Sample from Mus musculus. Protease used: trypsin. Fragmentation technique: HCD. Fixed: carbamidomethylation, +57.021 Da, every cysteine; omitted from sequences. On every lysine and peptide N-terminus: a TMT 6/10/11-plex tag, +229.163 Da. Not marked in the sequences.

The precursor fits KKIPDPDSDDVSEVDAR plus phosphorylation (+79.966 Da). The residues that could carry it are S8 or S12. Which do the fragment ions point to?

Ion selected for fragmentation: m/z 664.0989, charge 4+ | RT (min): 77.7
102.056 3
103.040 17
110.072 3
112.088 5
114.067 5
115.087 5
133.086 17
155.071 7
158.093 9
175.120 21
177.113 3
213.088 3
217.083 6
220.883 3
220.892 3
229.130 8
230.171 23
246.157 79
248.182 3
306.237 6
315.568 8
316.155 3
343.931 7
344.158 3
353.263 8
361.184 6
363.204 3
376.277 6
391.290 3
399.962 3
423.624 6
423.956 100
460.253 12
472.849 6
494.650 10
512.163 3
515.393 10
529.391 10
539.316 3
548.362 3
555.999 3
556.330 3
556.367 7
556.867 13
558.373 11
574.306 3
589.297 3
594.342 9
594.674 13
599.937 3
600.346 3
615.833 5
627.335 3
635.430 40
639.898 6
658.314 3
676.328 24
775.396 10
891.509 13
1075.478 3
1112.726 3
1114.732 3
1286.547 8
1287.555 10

The ion evidence from y(6) at 676.328 and y(7) at 775.396 matches a modified S8 and not a modification on S12. Result: site S8, KKIPDPDS(+79.97)DDVSEVDAR.

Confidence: high
Ion assignments:
* 175.12 = y(1)
* 246.16 = y(2)
* 361.18 = y(3)
* 460.25 = y(4)
* 589.30 = y(5)
* 676.33 = y(6)
* 775.40 = y(7)
* 472.85 = b(2)++
* 315.57 = b(2)+++
* 529.39 = b(3)++
* 353.26 = b(3)+++
* 635.43 = b(5)++
* 423.96 = b(5)+++
* 494.65 = b(7)+++
* 158.09 = y(1)-NH3
* 229.13 = y(2)-NH3
* 344.16 = y(3)-NH3
* 658.31 = y(6)-H2O
* 1286.55 = y(12)-H3PO4
* 213.09 = internal PD
* 217.08 = internal SE
* 102.06 = Imm-E
* 112.09 = Imm-R-NH3
* 230.17 = tag ion
* 1287.56 = y(12)-H3PO4 13C